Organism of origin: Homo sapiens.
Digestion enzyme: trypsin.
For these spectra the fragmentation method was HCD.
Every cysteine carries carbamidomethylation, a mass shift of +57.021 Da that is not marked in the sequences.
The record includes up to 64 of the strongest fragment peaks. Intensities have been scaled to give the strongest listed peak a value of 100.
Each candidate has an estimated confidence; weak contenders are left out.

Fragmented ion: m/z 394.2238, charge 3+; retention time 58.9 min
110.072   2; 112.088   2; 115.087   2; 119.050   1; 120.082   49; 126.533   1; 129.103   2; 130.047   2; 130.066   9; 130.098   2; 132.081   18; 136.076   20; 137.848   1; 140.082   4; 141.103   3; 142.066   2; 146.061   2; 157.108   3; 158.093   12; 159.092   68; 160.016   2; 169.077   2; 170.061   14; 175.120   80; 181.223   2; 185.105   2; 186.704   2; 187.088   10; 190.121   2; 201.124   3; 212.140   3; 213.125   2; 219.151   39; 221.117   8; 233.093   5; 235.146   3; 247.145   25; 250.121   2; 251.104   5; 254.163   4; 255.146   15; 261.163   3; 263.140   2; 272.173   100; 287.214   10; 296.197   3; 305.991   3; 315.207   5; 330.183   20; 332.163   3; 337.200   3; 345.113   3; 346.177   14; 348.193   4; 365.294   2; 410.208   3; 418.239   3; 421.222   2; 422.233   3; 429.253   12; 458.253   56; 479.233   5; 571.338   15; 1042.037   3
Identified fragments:
- R-NH3 immonium, 112.088
- F immonium, 120.082
- Y immonium, 136.076
- y1-H2O, 157.108
- y1-NH3, 158.093
- W immonium, 159.092
- y1, 175.120
- int. SL, 201.124
- a2, 219.151
- y3-NH3++, 221.117
- int. YS-H2O, 233.093
- int. VY-CO, 235.146
- b2, 247.145
- int. YS, 251.104
- y2-H2O, 254.163
- y2-NH3, 255.146
- int. VY, 263.140
- y2, 272.173
- b3, 410.208
- y3, 458.253
- b4-H2O, 479.233
- y4, 571.338
Putative IDs:
* FVYSLLWPR (99%)
Modifications: none | Molecular formula: C60H85N13O12 | Calculated monoisotopic mass: 1179.6441 Da | Error: +4.7 ppm | Backbone bonds with an ion: 6 of 8 | Species: Homo sapiens | Residues whose order the peaks leave open: F1-V2, S4-L5